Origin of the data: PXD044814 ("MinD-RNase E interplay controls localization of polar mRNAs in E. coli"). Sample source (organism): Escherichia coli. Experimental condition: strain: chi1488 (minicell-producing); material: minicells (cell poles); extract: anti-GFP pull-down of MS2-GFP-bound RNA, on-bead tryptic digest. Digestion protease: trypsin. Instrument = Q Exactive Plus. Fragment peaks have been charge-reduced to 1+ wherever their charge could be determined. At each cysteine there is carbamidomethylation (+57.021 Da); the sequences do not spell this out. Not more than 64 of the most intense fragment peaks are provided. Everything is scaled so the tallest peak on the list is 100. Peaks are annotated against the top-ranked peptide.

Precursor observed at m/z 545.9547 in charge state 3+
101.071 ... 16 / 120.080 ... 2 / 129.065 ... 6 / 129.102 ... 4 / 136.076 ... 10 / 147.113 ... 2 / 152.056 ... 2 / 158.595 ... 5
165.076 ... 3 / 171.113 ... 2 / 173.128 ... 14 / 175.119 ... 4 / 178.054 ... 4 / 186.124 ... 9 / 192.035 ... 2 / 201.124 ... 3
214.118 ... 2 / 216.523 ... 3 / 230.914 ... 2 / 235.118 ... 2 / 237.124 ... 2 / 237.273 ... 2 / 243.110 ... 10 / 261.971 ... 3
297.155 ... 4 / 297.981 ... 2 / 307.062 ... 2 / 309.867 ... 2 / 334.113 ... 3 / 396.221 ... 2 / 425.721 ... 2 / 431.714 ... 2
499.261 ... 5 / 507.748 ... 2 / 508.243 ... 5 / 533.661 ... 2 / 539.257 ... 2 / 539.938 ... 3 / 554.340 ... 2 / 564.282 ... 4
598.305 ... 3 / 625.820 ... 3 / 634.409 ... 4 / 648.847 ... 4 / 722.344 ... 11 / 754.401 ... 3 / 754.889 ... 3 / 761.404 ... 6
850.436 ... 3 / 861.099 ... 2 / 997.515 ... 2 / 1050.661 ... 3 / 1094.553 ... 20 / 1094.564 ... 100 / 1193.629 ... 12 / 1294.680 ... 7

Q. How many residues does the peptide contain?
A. 15 amino acid residues.

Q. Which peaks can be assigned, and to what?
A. 175.119: y1 +R, 297.155: y5²⁺, 722.344: y6 +E, 850.436: y7 +K, 425.721: y7²⁺, 997.515: y8 +F, 499.261: y8²⁺, 1094.564: y9 +P, 1193.629: y10 +V, 1294.680: y11 +T, 754.401: y13²⁺ +NV, 129.065: b2 +GA, 243.110: b3 +N, 101.071: a2, 173.128: internal VT-CO, 186.124: internal NV-CO, 201.124: internal VT, 214.118: internal NV, 120.080: F immonium

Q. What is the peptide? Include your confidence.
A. GANVTVPFKEEAFAR, probability 0.99